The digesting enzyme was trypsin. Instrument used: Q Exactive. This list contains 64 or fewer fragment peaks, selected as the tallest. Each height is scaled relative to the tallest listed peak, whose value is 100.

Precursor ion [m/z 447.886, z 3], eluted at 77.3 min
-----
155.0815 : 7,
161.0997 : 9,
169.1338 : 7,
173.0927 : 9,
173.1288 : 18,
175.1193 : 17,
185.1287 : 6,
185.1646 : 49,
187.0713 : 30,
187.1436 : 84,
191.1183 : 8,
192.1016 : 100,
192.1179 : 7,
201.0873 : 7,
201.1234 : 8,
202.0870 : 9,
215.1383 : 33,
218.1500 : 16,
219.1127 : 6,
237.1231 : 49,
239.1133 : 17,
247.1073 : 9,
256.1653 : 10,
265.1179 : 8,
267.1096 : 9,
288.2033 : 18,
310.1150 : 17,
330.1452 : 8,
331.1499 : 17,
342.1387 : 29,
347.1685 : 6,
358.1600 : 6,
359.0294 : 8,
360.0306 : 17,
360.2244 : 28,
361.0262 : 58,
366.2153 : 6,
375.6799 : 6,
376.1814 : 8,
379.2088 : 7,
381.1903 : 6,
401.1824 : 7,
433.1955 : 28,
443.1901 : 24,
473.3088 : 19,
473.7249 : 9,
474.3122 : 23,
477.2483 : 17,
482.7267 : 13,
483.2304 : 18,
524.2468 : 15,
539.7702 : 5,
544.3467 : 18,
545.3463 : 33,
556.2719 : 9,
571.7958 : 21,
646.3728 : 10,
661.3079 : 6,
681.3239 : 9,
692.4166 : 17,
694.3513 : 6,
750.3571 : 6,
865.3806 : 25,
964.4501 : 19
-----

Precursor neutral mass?
Applying (m/z − 1.00728) × 3 yields 1340.636 Da.

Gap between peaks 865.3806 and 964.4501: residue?
The residue mass of valine (V) is 99.0684, which matches the gap of 99.0695.

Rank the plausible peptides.
YTLVDGHLTHEG
Conf.: very strong, 99%

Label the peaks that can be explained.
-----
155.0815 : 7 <none>,
161.0997 : 9 <none>,
169.1338 : 7 <none>,
173.0927 : 9 <none>,
173.1288 : 18 <none>,
175.1193 : 17 <none>,
185.1287 : 6 <none>,
185.1646 : 49 <none>,
187.0713 : 30 <y2-18>,
187.1436 : 84 <none>,
191.1183 : 8 <none>,
192.1016 : 100 <none>,
192.1179 : 7 <none>,
201.0873 : 7 <none>,
201.1234 : 8 <none>,
202.0870 : 9 <none>,
215.1383 : 33 <none>,
218.1500 : 16 <none>,
219.1127 : 6 <none>,
237.1231 : 49 <a2>,
239.1133 : 17 <none>,
247.1073 : 9 <b2-18>,
256.1653 : 10 <none>,
265.1179 : 8 <b2>,
267.1096 : 9 <none>,
288.2033 : 18 <none>,
310.1150 : 17 <internal-DGH>,
330.1452 : 8 <none>,
331.1499 : 17 <none>,
342.1387 : 29 <y3>,
347.1685 : 6 <y6^2>,
358.1600 : 6 <none>,
359.0294 : 8 <none>,
360.0306 : 17 <none>,
360.2244 : 28 <none>,
361.0262 : 58 <none>,
366.2153 : 6 <none>,
375.6799 : 6 <y7^2>,
376.1814 : 8 <none>,
379.2088 : 7 <none>,
381.1903 : 6 <none>,
401.1824 : 7 <none>,
433.1955 : 28 <y8^2>,
443.1901 : 24 <y4>,
473.3088 : 19 <none>,
473.7249 : 9 <y9-18^2>,
474.3122 : 23 <none>,
477.2483 : 17 <none>,
482.7267 : 13 <y9^2>,
483.2304 : 18 <none>,
524.2468 : 15 <none>,
539.7702 : 5 <none>,
544.3467 : 18 <none>,
545.3463 : 33 <none>,
556.2719 : 9 <y5>,
571.7958 : 21 <none>,
646.3728 : 10 <none>,
661.3079 : 6 <none>,
681.3239 : 9 <none>,
692.4166 : 17 <none>,
694.3513 : 6 <none>,
750.3571 : 6 <y7>,
865.3806 : 25 <y8>,
964.4501 : 19 <y9>
-----